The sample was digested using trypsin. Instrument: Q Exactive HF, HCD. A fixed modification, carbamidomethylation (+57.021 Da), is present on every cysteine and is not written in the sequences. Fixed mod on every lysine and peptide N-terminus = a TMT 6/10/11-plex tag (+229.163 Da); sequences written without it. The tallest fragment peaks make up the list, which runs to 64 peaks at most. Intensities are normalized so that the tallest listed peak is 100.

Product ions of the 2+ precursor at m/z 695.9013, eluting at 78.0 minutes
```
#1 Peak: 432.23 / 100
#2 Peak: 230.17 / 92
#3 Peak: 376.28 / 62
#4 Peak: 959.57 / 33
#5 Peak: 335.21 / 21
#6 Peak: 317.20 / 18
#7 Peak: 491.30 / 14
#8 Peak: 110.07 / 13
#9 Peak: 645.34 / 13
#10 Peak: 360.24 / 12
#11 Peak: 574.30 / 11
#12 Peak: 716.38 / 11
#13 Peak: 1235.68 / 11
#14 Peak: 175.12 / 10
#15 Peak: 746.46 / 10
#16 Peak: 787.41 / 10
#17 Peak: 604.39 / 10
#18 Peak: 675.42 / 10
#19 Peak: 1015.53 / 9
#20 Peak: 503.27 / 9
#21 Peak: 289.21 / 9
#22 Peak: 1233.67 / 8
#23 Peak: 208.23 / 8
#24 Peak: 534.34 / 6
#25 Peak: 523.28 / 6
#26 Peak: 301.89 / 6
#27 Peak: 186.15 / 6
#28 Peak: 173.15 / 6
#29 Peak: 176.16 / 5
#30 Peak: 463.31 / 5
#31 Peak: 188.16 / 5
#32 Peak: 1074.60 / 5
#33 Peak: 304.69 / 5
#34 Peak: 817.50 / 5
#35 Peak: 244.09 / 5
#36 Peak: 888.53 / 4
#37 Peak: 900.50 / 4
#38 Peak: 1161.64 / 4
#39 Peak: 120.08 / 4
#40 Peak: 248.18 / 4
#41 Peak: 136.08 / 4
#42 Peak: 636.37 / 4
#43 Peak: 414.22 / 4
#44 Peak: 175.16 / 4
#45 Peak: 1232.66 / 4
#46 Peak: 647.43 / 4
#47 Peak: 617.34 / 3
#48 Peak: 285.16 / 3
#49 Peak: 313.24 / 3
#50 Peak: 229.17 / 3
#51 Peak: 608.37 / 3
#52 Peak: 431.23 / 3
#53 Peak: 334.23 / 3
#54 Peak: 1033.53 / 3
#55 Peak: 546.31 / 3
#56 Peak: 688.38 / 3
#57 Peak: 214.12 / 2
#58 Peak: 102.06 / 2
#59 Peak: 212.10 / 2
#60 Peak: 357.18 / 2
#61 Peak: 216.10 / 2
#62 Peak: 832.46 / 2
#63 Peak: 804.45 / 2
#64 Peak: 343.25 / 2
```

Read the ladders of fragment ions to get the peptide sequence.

The precursor, m/z 695.9013 with charge state 2+, has neutral mass 1389.788 Da.

y ladder from the C-terminus, baseline water + proton = 19.018:
y1 376.28: +357.26 = K(+229.16)
y2 491.30: +115.02 = D
y3 604.39: +113.09 = L/I
y4 675.42: +71.03 = A
y5 746.46: +71.04 = A
y6 817.50: +71.04 = A
y7 888.53: +71.03 = A
y8 959.57: +71.04 = A
y9 1074.60: +115.03 = perhaps D
How far from the last y ion to MH+? 316.20 = S with the terminal +229.16

The b-ion series, read from the N-terminus, with a start of 1.007 (one proton):
b1 317.20: +316.19 = S with the terminal +229.16
b2 432.23: +115.03 = perhaps D
b3 503.27: +71.04 = A
b4 574.30: +71.03 = A
b5 645.34: +71.04 = A
b6 716.38: +71.04 = A
b7 787.41: +71.03 = A
b8 900.50: +113.09 = L/I
b9 1015.53: +115.03 = D
Step from the last b ion to MH+ less water: 357.25 = K(+229.16)

From these steps alone: S<115.03>AAAAALDK. Any L could be I.

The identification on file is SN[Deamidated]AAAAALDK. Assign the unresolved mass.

115.03: N[Deamidated], 115.027 by calculation
Whole peptide: calculated 1389.787 Da, measured 1389.788.

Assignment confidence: 0.99
Peak identities: {"int(AAA)": 214.12, "whole tag": 230.17, "int(AAAA)": 285.16, "a1": 289.21, "b1": 317.20, "y1": 376.28, "b2-H2O": 414.22, "b2": 432.23, "y2": 491.30, "b3": 503.27, "a4": 546.31, "b4": 574.30, "y3": 604.39, "a5": 617.34, "b5": 645.34, "y4": 675.42, "a6": 688.38, "b6": 716.38, "y5": 746.46, "b7": 787.41, "y6": 817.50, "y7": 888.53, "b8": 900.50, "y8": 959.57, "b9": 1015.53, "y9": 1074.60}